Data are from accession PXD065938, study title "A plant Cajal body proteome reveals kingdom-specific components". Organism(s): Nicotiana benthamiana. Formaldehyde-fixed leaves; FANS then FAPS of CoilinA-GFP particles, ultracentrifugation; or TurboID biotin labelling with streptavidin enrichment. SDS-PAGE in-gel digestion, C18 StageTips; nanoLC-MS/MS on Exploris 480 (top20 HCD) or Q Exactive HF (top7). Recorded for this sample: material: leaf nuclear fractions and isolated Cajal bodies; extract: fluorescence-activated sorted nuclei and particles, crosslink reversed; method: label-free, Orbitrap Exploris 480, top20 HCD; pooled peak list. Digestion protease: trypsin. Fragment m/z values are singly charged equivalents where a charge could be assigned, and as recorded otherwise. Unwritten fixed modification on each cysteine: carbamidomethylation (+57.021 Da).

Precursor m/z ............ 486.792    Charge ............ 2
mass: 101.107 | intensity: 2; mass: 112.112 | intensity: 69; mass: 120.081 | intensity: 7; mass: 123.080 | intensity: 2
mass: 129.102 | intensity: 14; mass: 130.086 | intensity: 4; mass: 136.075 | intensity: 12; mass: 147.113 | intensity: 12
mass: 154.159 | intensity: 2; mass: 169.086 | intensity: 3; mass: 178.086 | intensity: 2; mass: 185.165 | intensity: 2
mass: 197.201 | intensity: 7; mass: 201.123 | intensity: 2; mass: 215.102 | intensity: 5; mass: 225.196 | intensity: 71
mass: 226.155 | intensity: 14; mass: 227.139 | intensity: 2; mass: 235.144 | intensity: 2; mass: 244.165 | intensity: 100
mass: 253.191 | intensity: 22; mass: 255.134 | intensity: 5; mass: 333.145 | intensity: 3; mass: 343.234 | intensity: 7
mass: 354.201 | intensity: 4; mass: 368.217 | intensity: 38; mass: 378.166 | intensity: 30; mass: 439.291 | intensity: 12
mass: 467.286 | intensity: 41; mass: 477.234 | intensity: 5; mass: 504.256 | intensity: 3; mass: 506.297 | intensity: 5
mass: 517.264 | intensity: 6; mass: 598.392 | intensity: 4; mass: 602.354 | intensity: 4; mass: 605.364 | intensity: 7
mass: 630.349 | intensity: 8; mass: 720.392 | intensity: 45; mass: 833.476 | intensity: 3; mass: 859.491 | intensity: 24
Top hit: [+26.0157]-ILDVYVPK
Reliability: highly likely
Other contenders: none
Calculated mass: 971.5692 Da; Bonds covered: 7 of 7; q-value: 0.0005; Precursor neutral mass: 971.569 Da
Peak annotations:
| m/z | ion |
|---|---|
| 101.107 | imm. K |
| 112.112 | a1 |
| 129.102 | y1-H2O |
| 130.086 | y1-NH3 |
| 136.075 | imm. Y |
| 147.113 | y1 |
| 215.102 | DV internal |
| 225.196 | a2 |
| 226.155 | y2-H2O |
| 227.139 | y2-NH3 |
| 244.165 | y2 |
| 253.191 | b2 |
| 343.234 | y3 |
| 368.217 | b3 |
| 378.166 | DVY internal |
| 439.291 | a4 |
| 467.286 | b4 |
| 477.234 | DVYV internal |
| 506.297 | y4 |
| 602.354 | a5 |
| 605.364 | y5 |
| 630.349 | b5 |
| 720.392 | y6 |
| 833.476 | y7 |